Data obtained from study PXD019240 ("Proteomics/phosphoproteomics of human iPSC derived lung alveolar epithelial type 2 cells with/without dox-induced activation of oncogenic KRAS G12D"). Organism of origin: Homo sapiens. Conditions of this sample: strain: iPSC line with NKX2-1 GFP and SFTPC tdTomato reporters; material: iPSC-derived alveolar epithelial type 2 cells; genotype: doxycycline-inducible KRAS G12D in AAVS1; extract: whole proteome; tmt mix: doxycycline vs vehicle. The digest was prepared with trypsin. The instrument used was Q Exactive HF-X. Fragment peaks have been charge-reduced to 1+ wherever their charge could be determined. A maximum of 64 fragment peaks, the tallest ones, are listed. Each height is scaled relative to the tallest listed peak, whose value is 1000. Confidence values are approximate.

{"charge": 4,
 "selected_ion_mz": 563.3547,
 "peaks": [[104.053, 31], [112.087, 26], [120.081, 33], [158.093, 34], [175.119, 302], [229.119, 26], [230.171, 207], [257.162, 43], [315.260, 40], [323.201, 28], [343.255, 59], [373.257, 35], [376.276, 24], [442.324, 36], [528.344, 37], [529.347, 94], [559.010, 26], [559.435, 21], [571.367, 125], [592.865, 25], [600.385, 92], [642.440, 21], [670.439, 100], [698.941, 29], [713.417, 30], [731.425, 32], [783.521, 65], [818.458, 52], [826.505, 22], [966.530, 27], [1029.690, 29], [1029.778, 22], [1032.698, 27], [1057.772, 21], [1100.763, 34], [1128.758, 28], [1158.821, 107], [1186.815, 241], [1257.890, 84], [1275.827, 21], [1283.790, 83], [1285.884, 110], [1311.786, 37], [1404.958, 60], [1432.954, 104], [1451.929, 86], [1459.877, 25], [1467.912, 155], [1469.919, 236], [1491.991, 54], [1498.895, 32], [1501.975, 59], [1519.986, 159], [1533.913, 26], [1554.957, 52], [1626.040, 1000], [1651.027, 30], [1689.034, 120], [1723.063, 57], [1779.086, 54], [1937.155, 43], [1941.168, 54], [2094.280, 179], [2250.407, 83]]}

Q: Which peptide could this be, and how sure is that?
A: [TMT6plex]-K[TMT6plex]LK[TMT6plex]EVFSMAGVVVR
Reliability: high

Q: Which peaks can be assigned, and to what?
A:
104.053 imm M
112.087 imm R-NH3
120.081 imm F
158.093 y1-NH3
175.119 y1
230.171 intact tag
257.162 y2-NH3
373.257 y3
529.347 y5
559.435 a1
600.385 y6
731.425 y7
818.458 y8
1029.778 a3
1057.772 b3
1158.821 a4
1186.815 b4
1257.890 a5
1285.884 b5
1404.958 a6
1432.954 b6
1491.991 a7
1501.975 b7-H2O
1519.986 b7
1651.027 b8
1779.086 b10
2250.407 precursor

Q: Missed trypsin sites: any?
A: The enzyme failed to cut after K1 and K3, giving a count of 2.

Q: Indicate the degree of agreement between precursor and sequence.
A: Theoretical m/z = 563.3548, thus error = -0.2 ppm.

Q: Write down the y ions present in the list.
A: y1, y3, y5, y6, y7 and y8.

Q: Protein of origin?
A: Heterogeneous nuclear ribonucleoprotein M (HNRNPM, P52272), residues 219 to 232.